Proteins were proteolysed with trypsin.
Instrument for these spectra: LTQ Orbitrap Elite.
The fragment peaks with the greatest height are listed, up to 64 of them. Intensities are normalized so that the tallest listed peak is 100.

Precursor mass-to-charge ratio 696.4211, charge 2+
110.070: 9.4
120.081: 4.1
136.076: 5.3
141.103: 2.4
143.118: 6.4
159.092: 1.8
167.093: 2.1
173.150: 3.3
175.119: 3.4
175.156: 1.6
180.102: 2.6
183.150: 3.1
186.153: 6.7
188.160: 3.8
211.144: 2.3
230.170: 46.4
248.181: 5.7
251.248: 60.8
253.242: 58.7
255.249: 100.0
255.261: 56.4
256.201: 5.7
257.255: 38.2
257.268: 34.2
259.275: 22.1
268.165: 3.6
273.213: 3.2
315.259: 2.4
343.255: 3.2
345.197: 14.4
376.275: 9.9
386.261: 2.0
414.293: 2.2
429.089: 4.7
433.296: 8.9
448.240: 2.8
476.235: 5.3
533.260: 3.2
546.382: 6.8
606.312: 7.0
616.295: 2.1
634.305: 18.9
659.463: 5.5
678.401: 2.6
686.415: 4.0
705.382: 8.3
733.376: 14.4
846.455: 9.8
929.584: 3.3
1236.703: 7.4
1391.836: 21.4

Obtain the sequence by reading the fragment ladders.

The precursor m/z of 696.4211 at charge 2+ translates to a neutral mass of 1390.828 Da.

From the C-terminus, the y series, with water plus one proton (19.018) as its origin:
y1 376.275: +357.257 = K(+229.16)
y2 433.296: +57.021 = G
y3 546.382: +113.086 = L/I
y4 659.463: +113.081 = L/I
Interval from the last y ion to the full peptide (MH+): 732.37 = a gap, left open

b series | from N-terminus | start H+ (1.007):
b1 345.197: +344.190 = D with the terminal +229.16
b2 476.235: +131.038 = M
b3 533.260: +57.025 = G
b4 634.305: +101.045 = T
b5 733.376: +99.071 = V
b6 846.455: +113.079 = L/I
Step from the final b ion to the whole peptide (MH+ - H2O): 527.37 = a gap, left open

The peptide matched here is [TMT6plex]-DMGTVILGK[TMT6plex]; its mass is calculated as 1390.826 Da. Caveat: nothing in these steps tells L from I.

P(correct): 0.99
Fragment matches: y1 = 376.275 | y2 = 433.296 | y3 = 546.382 | y4 = 659.463 | b1 = 345.197 | b2 = 476.235 | b3 = 533.260 | b4 = 634.305 | b5 = 733.376 | b6 = 846.455 | b4-H2O = 616.295 | a2 = 448.240 | a4 = 606.312 | a5 = 705.382 | precursor = 1391.836 | cleaved tag = 230.170